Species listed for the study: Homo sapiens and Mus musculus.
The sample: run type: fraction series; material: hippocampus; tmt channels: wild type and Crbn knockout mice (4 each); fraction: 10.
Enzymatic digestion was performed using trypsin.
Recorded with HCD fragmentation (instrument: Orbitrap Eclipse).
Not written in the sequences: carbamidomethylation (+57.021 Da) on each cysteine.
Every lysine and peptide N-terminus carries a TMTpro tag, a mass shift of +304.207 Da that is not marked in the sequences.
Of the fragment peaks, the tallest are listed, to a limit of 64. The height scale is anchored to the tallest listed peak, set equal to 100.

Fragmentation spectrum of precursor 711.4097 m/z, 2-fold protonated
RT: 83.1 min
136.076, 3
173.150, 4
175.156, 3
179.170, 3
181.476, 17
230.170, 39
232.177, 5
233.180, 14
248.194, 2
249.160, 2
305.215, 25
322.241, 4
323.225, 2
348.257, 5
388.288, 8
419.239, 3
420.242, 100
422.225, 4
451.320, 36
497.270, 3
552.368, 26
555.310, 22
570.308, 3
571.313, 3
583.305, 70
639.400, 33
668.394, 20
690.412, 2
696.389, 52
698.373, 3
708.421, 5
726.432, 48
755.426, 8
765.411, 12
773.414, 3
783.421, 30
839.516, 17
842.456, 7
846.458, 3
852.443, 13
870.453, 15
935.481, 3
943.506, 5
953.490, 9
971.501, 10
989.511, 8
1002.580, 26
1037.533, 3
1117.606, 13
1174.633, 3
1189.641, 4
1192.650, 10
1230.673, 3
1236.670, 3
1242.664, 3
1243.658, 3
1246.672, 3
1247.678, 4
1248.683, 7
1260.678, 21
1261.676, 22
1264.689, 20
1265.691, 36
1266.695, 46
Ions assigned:
ion	m/z
immonium Y	136.076
tag ion	305.215
b1	420.242
y1	451.320
y2	552.368
a2	555.310
b2	583.305
y3	639.400
a3	668.394
b3	696.389
y4-H2O	708.421
y4	726.432
a4	755.426
b4-H2O	765.411
b4	783.421
y5	839.516
a5	842.456
b5-H2O	852.443
b5	870.453
a6	943.506
b6-H2O	953.490
b6	971.501
y6	1002.580
Ranking:
1. DYLSSTK: confident, 99%
Mods: only the fixed ones | Intensity explained: 63% | Backbone bonds with an ion: 6 of 6 | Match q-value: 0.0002 | Species: Mus musculus | Residues whose order the peaks leave open: none